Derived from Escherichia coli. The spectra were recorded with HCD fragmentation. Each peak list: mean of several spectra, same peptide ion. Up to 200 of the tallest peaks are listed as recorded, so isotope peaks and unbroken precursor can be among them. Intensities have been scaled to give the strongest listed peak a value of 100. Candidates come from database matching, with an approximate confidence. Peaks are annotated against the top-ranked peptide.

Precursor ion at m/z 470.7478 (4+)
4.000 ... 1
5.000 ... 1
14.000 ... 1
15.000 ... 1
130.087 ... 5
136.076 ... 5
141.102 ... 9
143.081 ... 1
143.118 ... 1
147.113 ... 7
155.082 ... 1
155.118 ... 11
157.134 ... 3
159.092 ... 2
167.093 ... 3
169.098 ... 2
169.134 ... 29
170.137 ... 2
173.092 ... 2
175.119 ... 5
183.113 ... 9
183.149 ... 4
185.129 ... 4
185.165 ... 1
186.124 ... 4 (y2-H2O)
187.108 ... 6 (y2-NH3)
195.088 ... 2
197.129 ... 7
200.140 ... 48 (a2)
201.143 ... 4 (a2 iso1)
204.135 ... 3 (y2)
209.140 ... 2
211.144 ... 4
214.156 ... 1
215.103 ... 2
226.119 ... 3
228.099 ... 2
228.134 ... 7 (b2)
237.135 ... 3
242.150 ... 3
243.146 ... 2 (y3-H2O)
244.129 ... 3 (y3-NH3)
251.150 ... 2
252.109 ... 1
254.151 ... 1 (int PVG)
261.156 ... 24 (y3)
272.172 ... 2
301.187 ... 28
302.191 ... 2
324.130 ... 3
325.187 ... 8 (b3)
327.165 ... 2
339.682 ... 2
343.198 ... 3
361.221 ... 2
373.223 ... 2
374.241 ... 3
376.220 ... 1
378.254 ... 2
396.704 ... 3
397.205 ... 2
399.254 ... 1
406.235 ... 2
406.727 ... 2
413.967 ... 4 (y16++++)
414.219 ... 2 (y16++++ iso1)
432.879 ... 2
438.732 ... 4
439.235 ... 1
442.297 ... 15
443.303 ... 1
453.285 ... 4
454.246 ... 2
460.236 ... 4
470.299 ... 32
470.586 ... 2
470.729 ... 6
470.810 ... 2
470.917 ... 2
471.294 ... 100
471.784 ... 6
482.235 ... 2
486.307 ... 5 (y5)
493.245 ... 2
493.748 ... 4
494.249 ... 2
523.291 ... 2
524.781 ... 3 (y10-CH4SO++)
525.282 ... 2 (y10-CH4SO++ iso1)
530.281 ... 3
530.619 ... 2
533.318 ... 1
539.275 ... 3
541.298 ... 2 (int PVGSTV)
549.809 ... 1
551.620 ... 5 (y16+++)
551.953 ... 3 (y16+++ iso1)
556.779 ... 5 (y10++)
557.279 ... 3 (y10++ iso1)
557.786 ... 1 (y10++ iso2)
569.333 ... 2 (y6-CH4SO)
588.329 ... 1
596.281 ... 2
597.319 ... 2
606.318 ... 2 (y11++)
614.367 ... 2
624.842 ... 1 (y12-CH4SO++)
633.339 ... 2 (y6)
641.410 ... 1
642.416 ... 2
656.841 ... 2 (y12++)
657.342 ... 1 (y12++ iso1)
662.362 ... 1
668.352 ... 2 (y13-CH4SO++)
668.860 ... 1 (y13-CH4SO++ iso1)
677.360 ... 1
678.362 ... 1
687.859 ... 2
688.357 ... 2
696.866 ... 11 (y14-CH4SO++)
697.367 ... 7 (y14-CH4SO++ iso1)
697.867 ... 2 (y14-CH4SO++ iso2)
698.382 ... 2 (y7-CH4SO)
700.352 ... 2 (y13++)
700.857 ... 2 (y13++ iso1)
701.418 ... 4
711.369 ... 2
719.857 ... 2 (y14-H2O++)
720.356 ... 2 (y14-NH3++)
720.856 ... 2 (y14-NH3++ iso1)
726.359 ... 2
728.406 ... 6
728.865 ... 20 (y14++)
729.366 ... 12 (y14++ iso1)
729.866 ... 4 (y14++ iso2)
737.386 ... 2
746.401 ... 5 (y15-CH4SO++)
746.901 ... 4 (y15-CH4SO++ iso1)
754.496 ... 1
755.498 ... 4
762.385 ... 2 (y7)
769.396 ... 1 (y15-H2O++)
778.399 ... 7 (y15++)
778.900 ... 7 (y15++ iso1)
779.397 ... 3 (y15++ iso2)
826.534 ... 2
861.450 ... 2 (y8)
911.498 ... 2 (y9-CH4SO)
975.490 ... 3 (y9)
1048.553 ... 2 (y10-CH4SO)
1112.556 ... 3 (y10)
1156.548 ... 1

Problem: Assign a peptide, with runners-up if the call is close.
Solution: NIPVGSTVHNVEM(ox)KPGKG (99%)